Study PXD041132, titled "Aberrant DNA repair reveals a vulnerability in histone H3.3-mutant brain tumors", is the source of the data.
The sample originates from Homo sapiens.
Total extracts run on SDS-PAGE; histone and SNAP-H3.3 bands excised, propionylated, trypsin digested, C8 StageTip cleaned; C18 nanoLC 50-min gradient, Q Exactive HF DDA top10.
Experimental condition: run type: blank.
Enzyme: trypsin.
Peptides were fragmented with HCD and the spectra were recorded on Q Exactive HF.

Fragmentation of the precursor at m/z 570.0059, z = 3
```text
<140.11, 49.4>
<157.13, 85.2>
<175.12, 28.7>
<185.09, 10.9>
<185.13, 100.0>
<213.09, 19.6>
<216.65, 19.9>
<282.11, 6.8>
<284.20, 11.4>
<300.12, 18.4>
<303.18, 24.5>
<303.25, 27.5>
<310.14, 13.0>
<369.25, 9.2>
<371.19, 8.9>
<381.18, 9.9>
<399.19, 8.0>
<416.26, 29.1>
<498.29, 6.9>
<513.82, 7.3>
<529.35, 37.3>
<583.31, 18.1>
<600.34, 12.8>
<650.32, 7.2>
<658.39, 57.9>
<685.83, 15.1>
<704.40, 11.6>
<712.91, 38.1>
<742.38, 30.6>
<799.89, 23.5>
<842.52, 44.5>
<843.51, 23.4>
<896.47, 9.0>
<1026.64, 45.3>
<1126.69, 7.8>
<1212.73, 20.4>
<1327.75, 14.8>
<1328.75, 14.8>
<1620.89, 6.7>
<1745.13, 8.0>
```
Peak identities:
175.12,y1 +R
303.18,y2 +Q
416.26,y3 +L
529.35,y4 +L
658.39,y5 +E
842.52,y6 +K[+56.0262]
1026.64,y7 +K[+56.0262]
513.82,y7^2
1212.73,y9 +SV
1327.75,y10 +D
712.91,y11^2 +P
185.13,b2 +AL
284.20,b3 +V
583.31,b6 +PDS
704.40,y11-NH3^2
157.13,a2
185.09,internal PD-CO
213.09,internal PD
282.11,internal PDS-H2O
300.12,internal PDS
369.25,internal K[+56.0262]K[+56.0262]
1328.75,y10+i
Proposed sequence: ALVPDSVK[+56.0262]K[+56.0262]ELLQR
P(correct): 90%
Molecular formula: C77H134N20O23; Monoisotopic mass: 1706.9931 Da; Error: +1.6 ppm; Share of listed intensity explained: 69%; Protein's organism: Homo sapiens; Stretches of unproven order: A1-L2